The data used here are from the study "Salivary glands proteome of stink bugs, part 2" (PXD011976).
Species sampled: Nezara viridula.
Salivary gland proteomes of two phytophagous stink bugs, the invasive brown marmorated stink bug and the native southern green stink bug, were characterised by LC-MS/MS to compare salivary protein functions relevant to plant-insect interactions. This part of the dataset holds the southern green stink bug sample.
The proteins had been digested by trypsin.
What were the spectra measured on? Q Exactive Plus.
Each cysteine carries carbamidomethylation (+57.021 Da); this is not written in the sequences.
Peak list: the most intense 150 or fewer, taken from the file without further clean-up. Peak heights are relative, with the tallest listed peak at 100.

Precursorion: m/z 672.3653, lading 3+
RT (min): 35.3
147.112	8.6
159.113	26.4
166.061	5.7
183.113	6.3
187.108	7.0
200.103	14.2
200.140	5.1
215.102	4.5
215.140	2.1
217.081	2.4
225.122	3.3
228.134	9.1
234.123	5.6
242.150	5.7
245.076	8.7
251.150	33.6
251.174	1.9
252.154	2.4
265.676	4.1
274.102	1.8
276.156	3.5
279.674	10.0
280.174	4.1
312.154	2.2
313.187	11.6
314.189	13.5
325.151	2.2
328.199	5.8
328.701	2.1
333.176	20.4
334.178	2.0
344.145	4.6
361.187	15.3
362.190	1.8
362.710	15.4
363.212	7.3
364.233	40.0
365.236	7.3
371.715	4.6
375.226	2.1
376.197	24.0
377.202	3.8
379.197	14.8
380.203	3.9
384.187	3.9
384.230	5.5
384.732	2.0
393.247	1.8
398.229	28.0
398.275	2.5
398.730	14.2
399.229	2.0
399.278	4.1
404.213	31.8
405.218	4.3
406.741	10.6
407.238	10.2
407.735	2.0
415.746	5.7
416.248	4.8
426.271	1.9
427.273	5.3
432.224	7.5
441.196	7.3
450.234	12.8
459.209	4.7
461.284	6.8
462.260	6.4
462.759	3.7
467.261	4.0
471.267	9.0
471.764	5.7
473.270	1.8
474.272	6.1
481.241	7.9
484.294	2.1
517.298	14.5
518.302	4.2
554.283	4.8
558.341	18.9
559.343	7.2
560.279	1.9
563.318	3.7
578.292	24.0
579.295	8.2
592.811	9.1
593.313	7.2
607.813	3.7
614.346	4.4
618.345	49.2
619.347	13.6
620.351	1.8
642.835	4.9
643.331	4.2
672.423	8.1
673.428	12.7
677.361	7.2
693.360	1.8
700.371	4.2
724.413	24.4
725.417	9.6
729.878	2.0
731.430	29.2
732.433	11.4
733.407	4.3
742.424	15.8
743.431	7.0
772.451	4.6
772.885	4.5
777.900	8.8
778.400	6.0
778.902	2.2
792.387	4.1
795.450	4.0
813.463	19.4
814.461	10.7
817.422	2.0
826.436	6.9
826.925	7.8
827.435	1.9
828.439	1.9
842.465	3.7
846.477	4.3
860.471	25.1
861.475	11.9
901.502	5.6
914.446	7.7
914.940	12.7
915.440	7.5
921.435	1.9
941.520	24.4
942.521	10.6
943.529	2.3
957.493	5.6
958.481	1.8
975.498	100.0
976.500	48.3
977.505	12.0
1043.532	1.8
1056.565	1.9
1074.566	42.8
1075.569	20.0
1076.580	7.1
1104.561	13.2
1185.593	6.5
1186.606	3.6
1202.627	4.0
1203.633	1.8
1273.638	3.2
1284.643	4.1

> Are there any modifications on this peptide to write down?
No, there is none to report.

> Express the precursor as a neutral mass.
2014.074 Da; that is (m/z − 1.00728) times 3.

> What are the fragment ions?
147.112 is y1 +K; 276.156 is y2 +E; 333.176 is y3 +G; 404.213 is y4 +A; 517.298 is y5 +I; 618.345 is y6 +T; 731.430 is y7 +I; 860.471 is y8 +E; 975.498 is y9 +D; 1074.566 is y10 +V; 1202.627 is y11 +Q; 777.900 is y15^2; 826.436 is y16^2 +P; 251.150 is b2 +IH; 364.233 is b3 +I; 461.284 is b4 +P; 558.341 is b5 +P; 279.674 is b5^2; 328.199 is b6^2 +P; 742.424 is b7 +S; 371.715 is b7^2; 813.463 is b8 +A; 941.520 is b9 +Q; 471.267 is b9^2; 1284.643 is b12 +VDE; 642.835 is b12^2; 842.465 is y8-18; 957.493 is y9-18; 958.481 is y9-17; 1056.565 is y10-18; 1185.593 is y11-17; 592.811 is y11-18^2; 817.422 is y16-18^2; 724.413 is b7-18; 362.710 is b7-18^2; 795.450 is b8-18; 398.229 is b8-18^2; 462.260 is b9-18^2; 187.108 is internal VD-28; 200.103 is internal AQ; 200.140 is internal QV-28; 215.102 is internal VD; 215.140 is internal IT; 217.081 is internal DE-28; 228.134 is internal QV; 242.150 is internal IAG; 245.076 is internal DE; 344.145 is internal VDE; 379.197 is internal PPPS; 384.187 is internal PSAQ; 450.234 is internal PPPSA; 459.209 is internal DEIT; 481.241 is internal PPSAQ; 578.292 is internal PPPSAQ; 252.154 is b2+i; 280.174 is b5^2+i; 328.701 is b6^2+i; 334.178 is y3+i; 363.212 is b7-18^2+i; 365.236 is b3+i; 380.203 is internal PPPS+i; 398.730 is b8-18^2+i; 399.229 is b8-18^2+2i; 405.218 is y4+i; 462.759 is b9-18^2+i; 471.764 is b9^2+i; 518.302 is y5+i; 559.343 is b5+i; 579.295 is internal PPPSAQ+i; 593.313 is y11-18^2+i; 619.347 is y6+i; 620.351 is y6+2i; 643.331 is b12^2+i; 725.417 is b7-18+i; 732.433 is y7+i; 743.431 is b7+i; 778.400 is y15^2+i; 778.902 is y15^2+2i; 814.461 is b8+i; 861.475 is y8+i; 942.521 is b9+i; 943.529 is b9+2i; 976.500 is y9+i; 977.505 is y9+2i; 1075.569 is y10+i; 1076.580 is y10+2i; 1186.606 is y11-17+i; 1203.633 is y11+i

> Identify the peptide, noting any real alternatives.
IHIPPPSAQVDEITIAGEK [0.99]